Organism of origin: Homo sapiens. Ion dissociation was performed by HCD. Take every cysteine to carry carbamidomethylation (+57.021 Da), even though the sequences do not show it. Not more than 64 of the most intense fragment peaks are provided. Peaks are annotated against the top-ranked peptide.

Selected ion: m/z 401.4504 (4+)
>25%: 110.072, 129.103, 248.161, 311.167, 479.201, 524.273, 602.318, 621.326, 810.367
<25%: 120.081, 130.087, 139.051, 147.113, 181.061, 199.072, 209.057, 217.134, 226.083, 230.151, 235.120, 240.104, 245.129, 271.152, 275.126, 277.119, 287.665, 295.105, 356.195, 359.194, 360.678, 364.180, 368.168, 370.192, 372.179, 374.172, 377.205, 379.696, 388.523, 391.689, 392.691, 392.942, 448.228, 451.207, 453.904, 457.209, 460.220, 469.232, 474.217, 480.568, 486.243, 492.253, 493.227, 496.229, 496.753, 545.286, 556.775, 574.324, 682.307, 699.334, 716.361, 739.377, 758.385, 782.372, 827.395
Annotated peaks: 147.113 -> y(1), 248.161 -> y(2), 377.205 -> y(3), 524.273 -> y(4), 621.326 -> y(5), 311.167 -> y(5) 2+, 758.385 -> y(6), 379.696 -> y(6) 2+, 448.228 -> y(7) 2+, 496.753 -> y(8) 2+, 453.904 -> y(12) 3+, 129.103 -> y(1)-H2O, 130.087 -> y(1)-NH3, 230.151 -> y(2)-H2O, 359.194 -> y(3)-H2O, 226.083 -> b(2)-H2O, 496.229 -> b(5)-H2O, 827.395 -> b(8)-H2O, 217.134 -> internal PF-CO, 235.120 -> internal PH, 245.129 -> internal PF, 271.152 -> internal GGR, 275.126 -> internal HH, 277.119 -> internal FE, 372.179 -> internal PHH, 374.172 -> internal PFE, 469.232 -> internal PPHH, 110.072 -> Imm-H, 120.081 -> Imm-F
Ranked matches:
#1 ENGGRPPHHPFETK | 0.99
PTMs: none; Chemical formula: C70H103N23O21; Error: +1.6 ppm; Intensity explained: 59%; Bond coverage: 9 of 13; Protein match: Sclerostin (SOST, Q9BQB4); Residues: 60-73; Protein's organism: Homo sapiens; Neutral mass: 1601.772 Da